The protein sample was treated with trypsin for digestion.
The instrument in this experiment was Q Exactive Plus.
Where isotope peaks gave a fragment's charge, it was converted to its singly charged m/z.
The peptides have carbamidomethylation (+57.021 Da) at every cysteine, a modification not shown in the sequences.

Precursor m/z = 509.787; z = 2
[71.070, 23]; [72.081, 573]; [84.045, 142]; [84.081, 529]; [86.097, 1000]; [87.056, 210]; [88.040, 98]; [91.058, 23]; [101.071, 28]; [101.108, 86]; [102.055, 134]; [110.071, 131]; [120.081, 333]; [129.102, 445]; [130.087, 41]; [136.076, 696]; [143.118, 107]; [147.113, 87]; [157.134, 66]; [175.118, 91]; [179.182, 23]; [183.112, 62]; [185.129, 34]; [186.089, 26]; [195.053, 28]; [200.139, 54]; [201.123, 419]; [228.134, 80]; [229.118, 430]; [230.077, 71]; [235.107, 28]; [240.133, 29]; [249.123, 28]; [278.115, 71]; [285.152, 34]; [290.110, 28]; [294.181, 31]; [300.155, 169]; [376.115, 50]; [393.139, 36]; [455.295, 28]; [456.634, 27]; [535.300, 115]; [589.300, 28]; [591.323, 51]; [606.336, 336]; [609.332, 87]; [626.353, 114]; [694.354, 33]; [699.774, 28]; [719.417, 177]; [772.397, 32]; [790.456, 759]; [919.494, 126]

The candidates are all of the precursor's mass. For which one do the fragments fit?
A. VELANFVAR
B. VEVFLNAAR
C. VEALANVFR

(C)
A count of matched b and y ions gives 5 for A, 4 for B and 8 for C.

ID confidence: high
Assignments: 72.081 (imm V), 84.045 (imm E-18), 86.097 (imm L/I), 87.056 (imm N), 102.055 (imm E), 120.081 (imm F), 157.134 (internal-AL-28), 175.118 (y1), 185.129 (internal-AL), 186.089 (internal-AN), 201.123 (a2), 229.118 (b2), 300.155 (b3), 535.300 (y4), 606.336 (y5), 719.417 (y6), 790.456 (y7), 919.494 (y8)